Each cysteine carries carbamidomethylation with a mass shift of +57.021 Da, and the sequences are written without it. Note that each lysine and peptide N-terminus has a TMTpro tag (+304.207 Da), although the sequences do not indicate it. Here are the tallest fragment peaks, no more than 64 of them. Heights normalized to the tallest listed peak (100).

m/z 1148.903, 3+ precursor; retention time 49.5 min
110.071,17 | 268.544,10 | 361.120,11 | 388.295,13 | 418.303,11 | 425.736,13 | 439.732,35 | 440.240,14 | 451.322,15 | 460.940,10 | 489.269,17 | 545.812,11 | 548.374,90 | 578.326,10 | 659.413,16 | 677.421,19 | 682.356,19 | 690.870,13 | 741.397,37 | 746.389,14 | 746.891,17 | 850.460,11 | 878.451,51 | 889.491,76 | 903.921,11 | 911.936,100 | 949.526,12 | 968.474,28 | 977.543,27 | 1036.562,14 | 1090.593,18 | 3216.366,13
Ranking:
1. LCYHVLGTDQSEDILCAEFPDEPK 99%
Mods: only the fixed ones
Theoretical neutral mass: 3443.6874 Da
Share of listed intensity explained: 82%
Backbone bonds with an ion: 15 of 23
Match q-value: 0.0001
Taxon: Mus musculus
Precursor neutral mass: 3443.687 Da
Stretches of unproven order: G7-D9, S11-D13, L15-E18, P20-D21
Annotation:
ion	m/z
b13++	911.936
y2	548.374
y5	889.491
b4	878.451
b3	741.397
b4++	439.732
b14++	968.474
b9++	682.356
y3	677.421
b6	1090.593
H immonium	110.071
b10++ M+1	746.891
b5++	489.269
y3-H2O	659.413
y1	451.322
y6	1036.562
b10++	746.389
CAE internal	361.120
b1	418.303
b6++	545.812
a4	850.460
b2	578.326

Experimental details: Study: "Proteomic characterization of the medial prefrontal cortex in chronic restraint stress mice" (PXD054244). Organism: Mus musculus. Conditions of this sample: material: medial prefrontal cortex. Protease used: trypsin. Acquisition was done on Orbitrap Fusion Lumos.